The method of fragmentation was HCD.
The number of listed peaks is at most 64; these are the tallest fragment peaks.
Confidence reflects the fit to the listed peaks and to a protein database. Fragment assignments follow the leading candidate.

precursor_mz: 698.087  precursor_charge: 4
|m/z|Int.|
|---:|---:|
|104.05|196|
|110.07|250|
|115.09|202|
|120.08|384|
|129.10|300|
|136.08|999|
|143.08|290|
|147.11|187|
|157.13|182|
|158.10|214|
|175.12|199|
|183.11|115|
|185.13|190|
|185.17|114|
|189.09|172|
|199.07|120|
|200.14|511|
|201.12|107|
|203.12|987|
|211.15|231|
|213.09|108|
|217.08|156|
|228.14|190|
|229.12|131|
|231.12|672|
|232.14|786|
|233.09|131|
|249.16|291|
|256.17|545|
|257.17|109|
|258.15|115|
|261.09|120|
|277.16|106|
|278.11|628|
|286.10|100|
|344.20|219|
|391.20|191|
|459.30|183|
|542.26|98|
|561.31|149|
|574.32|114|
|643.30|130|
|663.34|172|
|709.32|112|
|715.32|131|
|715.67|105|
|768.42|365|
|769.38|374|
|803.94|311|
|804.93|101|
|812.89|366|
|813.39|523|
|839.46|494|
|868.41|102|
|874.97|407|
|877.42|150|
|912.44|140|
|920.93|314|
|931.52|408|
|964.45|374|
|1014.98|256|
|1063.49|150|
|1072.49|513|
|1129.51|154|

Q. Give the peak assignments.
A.
y1 +R: 175.12
y2 +G: 232.14
y5 +TLD: 561.31
y7 +DH: 813.39
y11^2+: 663.34
y13^2+ +PD: 769.38
y14^2+ +S: 812.89
y14^3+: 542.26
y15^2+ +E: 877.42
y16^2+ +S: 920.93
y17^2+ +S: 964.45
y17^3+: 643.30
y18^2+ +T: 1014.98
y19^2+ +D: 1072.49
y19^3+: 715.32
b2 +AA: 143.08
b3 +I: 256.17
y15-18^2+: 868.41
y19-18^2+: 1063.49
a2: 115.09
internal-AI-28: 157.13
internal-AI: 185.13
internal-TS: 189.09
internal-DT-18: 199.07
internal-NI-28: 200.14
internal-ID-28: 201.12
internal-PD: 213.09
internal-DT: 217.08
internal-NI: 228.14
internal-ID: 229.12
internal-IY-28: 249.16
internal-IY: 277.16
internal-YN: 278.11
internal-IYN: 391.20
imm(H): 110.07
imm(Y): 136.08

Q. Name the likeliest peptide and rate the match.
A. AAIYNIDTSSESPDHYLVDHTLDGR (99%)

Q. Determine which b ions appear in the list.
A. b2 and b3.

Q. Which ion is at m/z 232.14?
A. Peak at m/z 232.14, assigned y2: the last 2 residues (GR), charge 1+.